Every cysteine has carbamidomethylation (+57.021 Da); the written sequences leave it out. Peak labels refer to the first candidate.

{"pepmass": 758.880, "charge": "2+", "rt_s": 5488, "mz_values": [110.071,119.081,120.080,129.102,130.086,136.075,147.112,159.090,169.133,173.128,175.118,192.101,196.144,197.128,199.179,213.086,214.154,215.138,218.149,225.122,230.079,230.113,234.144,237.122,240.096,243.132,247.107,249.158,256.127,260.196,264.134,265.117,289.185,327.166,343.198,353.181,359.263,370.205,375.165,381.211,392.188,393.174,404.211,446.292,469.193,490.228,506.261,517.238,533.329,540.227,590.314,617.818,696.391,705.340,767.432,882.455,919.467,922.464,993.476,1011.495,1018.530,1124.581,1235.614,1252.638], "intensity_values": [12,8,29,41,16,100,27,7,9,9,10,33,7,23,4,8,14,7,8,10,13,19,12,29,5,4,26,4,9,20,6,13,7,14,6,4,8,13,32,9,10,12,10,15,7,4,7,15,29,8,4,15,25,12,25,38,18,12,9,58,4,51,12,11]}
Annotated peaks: 147.112 = y1 | 260.196 = y2 | 359.263 = y3 | 446.292 = y4 | 533.329 = y5 | 696.391 = y6 | 767.432 = y7 | 882.455 = y8 | 1011.495 = y9 | 1124.581 = y10 | 1252.638 = y11 | 265.117 = b2 | 393.174 = b3 | 506.261 = b4 | 129.102 = y1-H2O | 130.086 = y1-NH3 | 993.476 = y9-H2O | 1235.614 = y11-NH3 | 617.818 = y11-H2O^2 | 247.107 = b2-H2O | 375.165 = b3-H2O | 237.122 = a2 | 215.138 = internal-LE-CO | 225.122 = internal-LE-H2O | 230.113 = internal-TQ | 243.132 = internal-LE | 343.198 = internal-TQL | 136.075 = immonium Y
Best candidate: YTQLEDAYSSVIK (99%)
Modified residues: none
Backbone bonds with an ion: 11 of 12
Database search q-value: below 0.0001
Protein match: CTP synthase (glutamine hydrolyzing) (MEDL_61482, A0A8S3UUJ9)
Residues: 27-39
Measured neutral mass: 1515.745 Da
Order not fixed by the main ion series: Y1-T2

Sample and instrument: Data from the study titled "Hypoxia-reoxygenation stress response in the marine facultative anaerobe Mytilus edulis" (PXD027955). Sample origin: Mytilus edulis. Experimental condition: material: digestive gland mitochondria; extract: phosphoprotein enrichment; treatment: normoxic control. Digestion: trypsin. Spectra were acquired on Q Exactive.